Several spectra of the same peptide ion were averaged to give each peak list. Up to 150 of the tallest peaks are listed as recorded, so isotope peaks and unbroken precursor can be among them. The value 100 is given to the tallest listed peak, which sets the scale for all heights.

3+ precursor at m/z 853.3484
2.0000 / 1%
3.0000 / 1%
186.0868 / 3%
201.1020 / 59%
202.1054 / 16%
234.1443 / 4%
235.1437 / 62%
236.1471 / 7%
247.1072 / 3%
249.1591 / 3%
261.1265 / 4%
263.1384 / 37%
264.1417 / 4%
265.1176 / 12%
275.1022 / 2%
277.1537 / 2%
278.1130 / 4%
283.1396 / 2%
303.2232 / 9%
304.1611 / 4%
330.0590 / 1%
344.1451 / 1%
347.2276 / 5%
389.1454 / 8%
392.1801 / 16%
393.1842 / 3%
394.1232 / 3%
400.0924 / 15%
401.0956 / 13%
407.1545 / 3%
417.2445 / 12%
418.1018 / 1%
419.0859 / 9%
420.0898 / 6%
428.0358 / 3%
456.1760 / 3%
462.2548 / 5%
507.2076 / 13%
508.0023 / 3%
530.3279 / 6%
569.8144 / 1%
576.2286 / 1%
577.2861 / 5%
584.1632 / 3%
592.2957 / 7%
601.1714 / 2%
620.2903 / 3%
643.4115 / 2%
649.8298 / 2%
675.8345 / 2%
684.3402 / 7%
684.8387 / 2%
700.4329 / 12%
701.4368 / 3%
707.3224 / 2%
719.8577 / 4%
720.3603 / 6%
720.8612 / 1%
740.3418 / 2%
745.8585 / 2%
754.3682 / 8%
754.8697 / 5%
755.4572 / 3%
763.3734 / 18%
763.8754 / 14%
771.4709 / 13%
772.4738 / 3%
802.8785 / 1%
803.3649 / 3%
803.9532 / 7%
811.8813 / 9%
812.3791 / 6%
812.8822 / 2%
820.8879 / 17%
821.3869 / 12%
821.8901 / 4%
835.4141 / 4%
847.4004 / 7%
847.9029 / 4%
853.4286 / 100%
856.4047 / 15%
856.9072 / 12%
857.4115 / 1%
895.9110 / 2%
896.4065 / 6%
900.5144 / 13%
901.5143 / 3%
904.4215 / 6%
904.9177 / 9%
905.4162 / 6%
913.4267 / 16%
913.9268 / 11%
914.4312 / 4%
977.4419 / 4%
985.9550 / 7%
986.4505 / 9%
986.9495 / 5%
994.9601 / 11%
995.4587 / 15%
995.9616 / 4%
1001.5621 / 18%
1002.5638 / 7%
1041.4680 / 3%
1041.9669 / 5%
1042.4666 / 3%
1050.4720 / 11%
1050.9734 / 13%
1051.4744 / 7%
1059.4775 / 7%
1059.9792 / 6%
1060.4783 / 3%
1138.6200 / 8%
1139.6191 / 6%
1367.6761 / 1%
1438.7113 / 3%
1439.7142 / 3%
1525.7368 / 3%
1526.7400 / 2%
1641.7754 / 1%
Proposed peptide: VYEY[Phospho]NADSASC[Carbamidomethyl]H[Phospho]TEAGLILER 85%; else VYEYNADS[Phospho]ASC[Carbamidomethyl]H[Phospho]TEAGLILER 10%
PTMs: phosphorylation on Y4, carbamidomethylation on C11 and phosphorylation on H12
Explained intensity: 24%
Protein match: Bifunctional glutathionylspermidine synthetase/amidase (gss, P0AES0)
Taxon: Escherichia coli
Peak annotations under the best match:
| m/z | ion |
|---|---|
| 235.1437 | a2 |
| 236.1471 | a2 M+1 |
| 263.1384 | b2 |
| 264.1417 | b2 M+1 |
| 304.1611 | y2 |
| 392.1801 | b3 |
| 393.1842 | b3 M+1 |
| 417.2445 | y3 |
| 530.3279 | y4 |
| 643.4115 | y5 |
| 700.4329 | y6 |
| 701.4368 | y6 M+1 |
| 771.4709 | y7 |
| 772.4738 | y7 M+1 |
| 900.5144 | y8 |
| 901.5143 | y8 M+1 |
| 1001.5621 | y9 |
| 1002.5638 | y9 M+1 |

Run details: Origin (species): Escherichia coli. Tandem mass spectra were obtained by HCD.